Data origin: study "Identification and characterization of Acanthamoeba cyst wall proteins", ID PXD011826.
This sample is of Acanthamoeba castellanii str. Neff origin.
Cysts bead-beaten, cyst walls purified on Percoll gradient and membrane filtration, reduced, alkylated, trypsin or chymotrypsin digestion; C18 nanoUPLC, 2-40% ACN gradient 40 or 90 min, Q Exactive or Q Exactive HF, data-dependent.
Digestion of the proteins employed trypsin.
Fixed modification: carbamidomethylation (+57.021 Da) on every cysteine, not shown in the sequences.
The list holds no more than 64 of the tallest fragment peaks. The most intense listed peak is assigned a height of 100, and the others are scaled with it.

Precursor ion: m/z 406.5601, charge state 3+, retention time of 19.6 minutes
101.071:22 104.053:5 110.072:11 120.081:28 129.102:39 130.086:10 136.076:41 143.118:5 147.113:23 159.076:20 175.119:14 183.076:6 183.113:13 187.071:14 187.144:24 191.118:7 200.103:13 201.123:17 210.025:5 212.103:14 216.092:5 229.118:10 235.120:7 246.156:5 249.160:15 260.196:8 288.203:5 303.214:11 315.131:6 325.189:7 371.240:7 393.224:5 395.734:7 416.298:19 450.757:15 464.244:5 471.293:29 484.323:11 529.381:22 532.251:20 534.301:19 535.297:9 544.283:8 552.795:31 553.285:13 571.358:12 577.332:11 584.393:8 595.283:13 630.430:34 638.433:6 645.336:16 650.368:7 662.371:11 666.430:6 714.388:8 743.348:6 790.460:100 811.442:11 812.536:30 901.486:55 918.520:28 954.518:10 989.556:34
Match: LDAQCTLLRK (prob. 0.99)
Mods: only the fixed ones | Share of listed intensity explained: 53% | Cleavages seen: 9 of 9 | Protein: Uncharacterized protein (ACA1_234780, L8H177) | Organism: Acanthamoeba castellanii | Measured neutral mass: 1216.658 Da | Stretches of unproven order: none
Peak annotations:
m/z 147.113: y1
m/z 303.214: y2
m/z 416.298: y3
m/z 529.381: y4
m/z 630.430: y5
m/z 790.460: y6
m/z 395.734: y6 2+
m/z 918.520: y7
m/z 989.556: y8
m/z 552.795: y9 2+
m/z 229.118: b2
m/z 129.102: y1-H2O
m/z 130.086: y1-NH3
m/z 901.486: y7-NH3
m/z 450.757: y7-H2O 2+
m/z 544.283: y9-NH3 2+
m/z 201.123: a2
m/z 159.076: internal DA-CO
m/z 187.071: internal DA
m/z 200.103: internal AQ
m/z 315.131: internal DAQ
m/z 484.323: internal TLLR
m/z 101.071: immonium Q